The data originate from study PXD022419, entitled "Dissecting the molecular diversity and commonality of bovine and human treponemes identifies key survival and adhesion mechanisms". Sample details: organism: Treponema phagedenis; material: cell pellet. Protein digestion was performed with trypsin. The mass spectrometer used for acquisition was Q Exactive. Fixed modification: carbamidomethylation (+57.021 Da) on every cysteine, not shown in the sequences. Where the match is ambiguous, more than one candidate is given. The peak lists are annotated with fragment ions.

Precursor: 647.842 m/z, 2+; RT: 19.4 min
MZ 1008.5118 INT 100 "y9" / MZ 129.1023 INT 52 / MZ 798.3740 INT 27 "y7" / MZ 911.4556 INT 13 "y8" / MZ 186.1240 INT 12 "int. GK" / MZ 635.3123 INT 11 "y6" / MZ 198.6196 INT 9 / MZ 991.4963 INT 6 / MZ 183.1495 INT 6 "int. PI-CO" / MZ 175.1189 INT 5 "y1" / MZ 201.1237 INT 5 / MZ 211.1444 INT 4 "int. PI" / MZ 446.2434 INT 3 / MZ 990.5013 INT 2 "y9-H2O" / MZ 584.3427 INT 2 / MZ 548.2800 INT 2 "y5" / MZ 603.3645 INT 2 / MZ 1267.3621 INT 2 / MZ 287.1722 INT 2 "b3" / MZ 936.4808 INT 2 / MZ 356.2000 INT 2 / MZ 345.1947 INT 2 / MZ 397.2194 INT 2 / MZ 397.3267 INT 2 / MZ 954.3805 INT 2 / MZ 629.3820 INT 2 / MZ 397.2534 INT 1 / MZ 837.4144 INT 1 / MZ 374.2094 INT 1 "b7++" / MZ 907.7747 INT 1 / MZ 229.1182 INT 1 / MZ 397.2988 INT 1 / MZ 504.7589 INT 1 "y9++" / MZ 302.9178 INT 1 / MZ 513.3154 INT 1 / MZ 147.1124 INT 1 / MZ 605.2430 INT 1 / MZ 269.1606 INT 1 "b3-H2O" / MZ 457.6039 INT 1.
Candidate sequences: {"TGKPIYSTSANR": "99%"}
PTMs: none; Formula: C55H91N17O19; Protein match: L-threonylcarbamoyladenylate synthase (FUT82_10820, A0A0B7GQ16); Protein positions: 116-127; Observed mass: 1293.669 Da; Order not shown by the fragments: T1-K3, T8-N11